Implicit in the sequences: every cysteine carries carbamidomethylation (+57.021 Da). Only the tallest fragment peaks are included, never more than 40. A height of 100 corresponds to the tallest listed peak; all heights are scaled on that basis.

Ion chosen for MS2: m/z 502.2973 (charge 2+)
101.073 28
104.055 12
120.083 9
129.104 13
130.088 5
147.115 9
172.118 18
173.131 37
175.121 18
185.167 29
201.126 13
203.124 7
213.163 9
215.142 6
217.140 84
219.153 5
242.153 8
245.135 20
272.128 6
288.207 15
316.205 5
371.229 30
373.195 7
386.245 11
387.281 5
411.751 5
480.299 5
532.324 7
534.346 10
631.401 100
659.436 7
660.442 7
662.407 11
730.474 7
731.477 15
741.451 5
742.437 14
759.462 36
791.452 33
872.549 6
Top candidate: MIQPFVLR, 0.99
Monoisotopic mass: 1002.5685 Da | Mass error: +11.5 ppm | Precursor neutral mass: 1002.580 Da | Order not fixed by the main ion series: none
Interpreted peaks: 175.121 (y1); 288.207 (y2); 387.281 (y3); 534.346 (y4); 631.401 (y5); 316.205 (y5^2); 759.462 (y6); 872.549 (y7); 245.135 (b2); 373.195 (b3); 742.437 (y6-NH3); 217.140 (a2); 185.167 (VL-CO internal); 213.163 (VL internal); 242.153 (IQ internal); 101.073 (imm. Q); 104.055 (imm. M); 120.083 (imm. F)

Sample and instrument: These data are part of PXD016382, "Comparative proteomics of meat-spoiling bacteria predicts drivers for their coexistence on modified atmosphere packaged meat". Sample details: material: bacterial cells; medium: meat simulation medium; time: exponential growth phase. Protein cleavage by trypsin. Tandem mass spectra were obtained on Q Exactive HF-X by means of HCD fragmentation.